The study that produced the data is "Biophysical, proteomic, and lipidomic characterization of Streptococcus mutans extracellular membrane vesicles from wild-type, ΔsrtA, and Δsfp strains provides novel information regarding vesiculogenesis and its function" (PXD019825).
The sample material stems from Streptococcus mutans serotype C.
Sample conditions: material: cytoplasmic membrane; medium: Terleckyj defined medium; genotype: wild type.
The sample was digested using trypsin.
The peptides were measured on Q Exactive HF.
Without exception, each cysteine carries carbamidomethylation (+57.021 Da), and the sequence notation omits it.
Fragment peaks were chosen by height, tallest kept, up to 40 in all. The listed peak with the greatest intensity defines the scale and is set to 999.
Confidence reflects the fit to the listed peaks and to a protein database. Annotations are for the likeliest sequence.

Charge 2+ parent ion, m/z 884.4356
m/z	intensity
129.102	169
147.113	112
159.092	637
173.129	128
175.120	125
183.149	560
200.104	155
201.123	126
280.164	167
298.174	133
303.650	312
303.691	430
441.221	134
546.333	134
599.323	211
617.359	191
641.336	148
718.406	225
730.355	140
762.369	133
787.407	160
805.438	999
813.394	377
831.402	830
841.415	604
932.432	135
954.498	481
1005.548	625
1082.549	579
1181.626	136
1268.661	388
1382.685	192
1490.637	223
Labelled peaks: immonium W = 159.092, y1 = 175.120, b3 = 200.104, y3 = 441.221, y5 = 641.336, y7 = 841.415, y8 = 954.498, y9 = 1082.549, y10 = 1181.626, y11 = 1268.661, y12 = 1382.685
Possible identities:
* GAAWNSVQIAESLHER | fairly high
Formula: C76H118N24O25; Explained intensity: 35%; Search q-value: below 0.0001; Source protein: Aspartate-semialdehyde dehydrogenase (asd, P10539); Protein positions: 329-344; Species: Streptococcus mutans; Precursor neutral mass: 1766.857 Da; Order not fixed by the main ion series: G1-A3, A10-E11, S12-L13, H14-E15